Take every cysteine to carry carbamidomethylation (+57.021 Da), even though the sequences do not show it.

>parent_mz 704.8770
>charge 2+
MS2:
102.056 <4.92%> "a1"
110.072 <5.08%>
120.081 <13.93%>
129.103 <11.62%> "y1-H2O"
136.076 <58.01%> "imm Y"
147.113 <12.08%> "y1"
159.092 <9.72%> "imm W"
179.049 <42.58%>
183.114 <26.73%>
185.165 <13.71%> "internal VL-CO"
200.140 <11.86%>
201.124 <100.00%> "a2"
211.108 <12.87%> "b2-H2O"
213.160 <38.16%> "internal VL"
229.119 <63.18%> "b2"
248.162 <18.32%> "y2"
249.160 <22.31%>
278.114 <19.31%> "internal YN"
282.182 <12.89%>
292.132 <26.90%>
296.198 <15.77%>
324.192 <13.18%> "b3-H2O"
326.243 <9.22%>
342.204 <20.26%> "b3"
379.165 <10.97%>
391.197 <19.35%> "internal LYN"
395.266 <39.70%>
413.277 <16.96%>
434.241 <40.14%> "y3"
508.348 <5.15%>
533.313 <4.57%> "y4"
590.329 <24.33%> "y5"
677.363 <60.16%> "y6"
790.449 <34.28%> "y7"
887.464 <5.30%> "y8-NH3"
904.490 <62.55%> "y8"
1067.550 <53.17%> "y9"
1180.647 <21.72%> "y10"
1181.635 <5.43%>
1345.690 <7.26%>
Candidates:
- EVLYNISGVWTK 99%
Cleavages seen: 10 of 11
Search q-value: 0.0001
Taxon: Verticillium dahliae
Observed mass: 1407.739 Da
Residues the ladder does not order: E1-V2

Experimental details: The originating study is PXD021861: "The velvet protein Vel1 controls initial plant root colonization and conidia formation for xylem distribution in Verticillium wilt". Source organism: Verticillium dahliae JR2. Recorded for this sample: strain: JR2; material: mycelium; medium: potato dextrose medium; time: 72 h growth; extract: GFP-Trap affinity pull-down. Digestion: trypsin. The instrument was Q Exactive HF. The peak lists were processed by MaxQuant, which moves fragments of known charge to their 1+ m/z.